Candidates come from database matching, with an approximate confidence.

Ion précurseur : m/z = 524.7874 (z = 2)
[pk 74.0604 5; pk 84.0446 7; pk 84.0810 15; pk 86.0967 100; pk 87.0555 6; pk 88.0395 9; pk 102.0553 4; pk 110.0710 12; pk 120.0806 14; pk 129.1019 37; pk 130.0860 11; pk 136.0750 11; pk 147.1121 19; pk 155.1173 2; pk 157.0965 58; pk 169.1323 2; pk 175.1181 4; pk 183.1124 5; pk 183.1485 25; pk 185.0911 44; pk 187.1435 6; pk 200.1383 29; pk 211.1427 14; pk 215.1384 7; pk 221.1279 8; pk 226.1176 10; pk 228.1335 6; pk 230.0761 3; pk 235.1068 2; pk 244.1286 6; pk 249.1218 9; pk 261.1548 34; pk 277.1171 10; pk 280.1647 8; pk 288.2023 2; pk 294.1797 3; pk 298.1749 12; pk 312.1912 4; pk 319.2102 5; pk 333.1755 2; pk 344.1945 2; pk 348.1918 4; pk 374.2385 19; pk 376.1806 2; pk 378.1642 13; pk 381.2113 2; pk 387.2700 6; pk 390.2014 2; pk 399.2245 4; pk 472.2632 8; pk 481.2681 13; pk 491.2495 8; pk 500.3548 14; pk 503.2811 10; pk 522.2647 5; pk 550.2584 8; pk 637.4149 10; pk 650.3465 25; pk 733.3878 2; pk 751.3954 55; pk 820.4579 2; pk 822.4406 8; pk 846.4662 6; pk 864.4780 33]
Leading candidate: SPLTFELNK
Confidence: secure
Also possible: none
Modified residues: none | Monoisotopic mass: 1047.5601 Da | Intensity explained: 84% | Cleavages seen: 8 of 8 | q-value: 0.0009 | Specificity: one end was not made by the enzyme | Stretches of unproven order: none
Annotation: T immonium = 74.0604, E-H2O immonium = 84.0446, K-NH3 immonium = 84.0810, L/I immonium = 86.0967, N immonium = 87.0555, E immonium = 102.0553, F immonium = 120.0806, y1-H2O = 129.1019, y1-NH3 = 130.0860, y1 = 147.1121, a2 = 157.0965, PL-CO internal = 183.1485, b2 = 185.0911, LT-CO internal = 187.1435, LN-CO internal = 200.1383, PL internal = 211.1427, LT internal = 215.1384, TF-CO internal = 221.1279, LN internal = 228.1335, y2-NH3 = 244.1286, TF internal = 249.1218, y2 = 261.1548, FE internal = 277.1171, b3-H2O = 280.1647, PLT-H2O internal = 294.1797, b3 = 298.1749, PLT internal = 312.1912, y3 = 374.2385, TFE internal = 378.1642, b4-H2O = 381.2113, FEL internal = 390.2014, b4 = 399.2245, y8-H2O^2 = 472.2632, y8^2 = 481.2681, LTFE internal = 491.2495, y4 = 503.2811, y5 = 650.3465, y6-H2O = 733.3878, y6 = 751.3954, y7-H2O = 846.4662, y7 = 864.4780

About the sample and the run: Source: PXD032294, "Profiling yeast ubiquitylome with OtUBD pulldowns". This sample is of Saccharomyces cerevisiae origin. Sample details: material: whole cell lysate, affinity pulldown eluate; medium: YPD; time: mid-exponential phase. Protein digestion was performed with trypsin. The spectra were recorded on Q Exactive.